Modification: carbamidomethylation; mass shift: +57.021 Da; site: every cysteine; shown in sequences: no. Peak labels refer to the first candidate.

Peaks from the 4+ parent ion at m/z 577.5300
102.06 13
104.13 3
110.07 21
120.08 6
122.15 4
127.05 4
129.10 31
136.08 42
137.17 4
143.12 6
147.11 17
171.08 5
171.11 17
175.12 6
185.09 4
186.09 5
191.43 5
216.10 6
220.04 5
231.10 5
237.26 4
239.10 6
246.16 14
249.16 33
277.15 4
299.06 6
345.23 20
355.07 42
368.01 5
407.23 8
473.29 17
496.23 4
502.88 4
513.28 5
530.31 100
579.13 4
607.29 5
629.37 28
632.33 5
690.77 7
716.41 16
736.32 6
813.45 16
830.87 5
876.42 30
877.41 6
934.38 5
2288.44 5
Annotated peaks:
y1	175.12
y2	246.16
y3	345.23
y4	473.29
y5	530.31
y6	629.37
y7	716.41
y8	813.45
y8(2+)	407.23
b2	171.11
y5-17	513.28
a2	143.12
internal PS	185.09
internal GQ	186.09
internal TE	231.10
immonium E	102.06
immonium H	110.07
Interpretation: IGN[+0.9840]TEDGAPHKEDEPSVGQVAR, probability 0.85; none of these, probability 0.15
Molecular formula: C95H151N29O38 | Theoretical neutral mass: 2306.0775 Da | Precursor mass error: +5.8 ppm | Species: Homo sapiens | Observed mass: 2306.091 Da

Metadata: Sample source (organism): Homo sapiens. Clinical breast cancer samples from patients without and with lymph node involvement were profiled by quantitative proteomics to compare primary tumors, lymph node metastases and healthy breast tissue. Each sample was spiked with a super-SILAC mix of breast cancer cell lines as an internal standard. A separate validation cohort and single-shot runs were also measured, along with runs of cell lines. Protease for the digest: trypsin. The experiment used HCD for fragmentation.